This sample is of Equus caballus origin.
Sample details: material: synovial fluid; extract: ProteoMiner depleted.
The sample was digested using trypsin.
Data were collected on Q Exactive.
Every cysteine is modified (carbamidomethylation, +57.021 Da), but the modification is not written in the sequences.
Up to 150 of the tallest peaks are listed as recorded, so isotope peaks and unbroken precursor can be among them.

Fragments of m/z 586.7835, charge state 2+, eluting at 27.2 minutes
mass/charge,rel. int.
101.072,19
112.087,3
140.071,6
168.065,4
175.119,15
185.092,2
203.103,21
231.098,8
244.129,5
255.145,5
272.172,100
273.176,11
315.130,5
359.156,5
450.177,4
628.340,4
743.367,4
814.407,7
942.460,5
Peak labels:
ion	m/z
y1 +R	175.119
y2 +P	272.172
y5 +QID	628.340
y6 +D	743.367
y7 +A	814.407
y8 +Q	942.460
b2 +TE	231.098
b3 +Q	359.156
y2-NH3	255.145
a2	203.103
internal-QAD	315.130
imm. Q	101.072
imm. R-NH3	112.087
y2 iso1	273.176
Proposed sequence: TEQADQIDPR
Confidence: 99%
Molecular formula: C47H77N15O20 | Calculated mass: 1171.5469 Da | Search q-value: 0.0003 | Protein: Vitamin K-dependent protein C (PROC, A0A5F5PZL5) | Protein positions: 426-435 | Species: Equus caballus | Cleavage: one end was not made by the enzyme